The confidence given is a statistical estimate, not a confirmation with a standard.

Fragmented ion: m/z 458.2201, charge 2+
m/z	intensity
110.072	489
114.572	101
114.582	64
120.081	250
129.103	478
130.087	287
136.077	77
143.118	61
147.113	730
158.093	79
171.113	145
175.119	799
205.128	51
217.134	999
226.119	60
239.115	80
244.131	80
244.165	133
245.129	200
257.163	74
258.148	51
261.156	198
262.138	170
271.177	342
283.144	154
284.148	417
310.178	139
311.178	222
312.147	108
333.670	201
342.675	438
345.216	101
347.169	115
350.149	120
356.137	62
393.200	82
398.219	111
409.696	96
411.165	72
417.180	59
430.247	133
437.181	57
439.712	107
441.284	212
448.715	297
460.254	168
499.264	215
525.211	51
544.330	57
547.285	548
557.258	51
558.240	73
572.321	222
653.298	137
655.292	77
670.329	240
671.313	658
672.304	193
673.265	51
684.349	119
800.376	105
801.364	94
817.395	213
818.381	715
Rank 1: PFGN[+0.9840]THNK
Certainty: near certain
Modifications: deamidation on N4; Theoretical neutral mass: 914.4246 Da; Precursor mass error: +1.1 ppm; Share of listed intensity explained: 46%; Cleavages seen: 6 of 7; Protein match: Creatine kinase M-type (CKM, P06732); Protein positions: 2-9; Organism: Homo sapiens
Matched peaks: 110.07 imm(H), 120.08 imm(F), 129.10 y1-H2O, 130.09 y1-NH3, 147.11 y1, 217.13 a2, 239.12 internal TH, 244.13 y2-NH3, 245.13 b2, 261.16 y2, 398.22 y3, 409.70 y7++, 411.17 internal GN[+0.9840]TH, 417.18 b4, 499.26 y4, 653.30 y6-H2O, 655.29 b6, 671.31 y6, 800.38 y7-H2O, 801.36 y7-NH3, 818.38 y7

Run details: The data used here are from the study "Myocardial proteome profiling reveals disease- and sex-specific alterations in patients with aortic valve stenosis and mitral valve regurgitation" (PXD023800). Material from Homo sapiens was analysed. Experimental condition: run type: pooled QC; method: Q Exactive HF-X, label-free data-dependent acquisition, unfractionated. The protein sample was treated with trypsin for digestion. Fragmentation: HCD.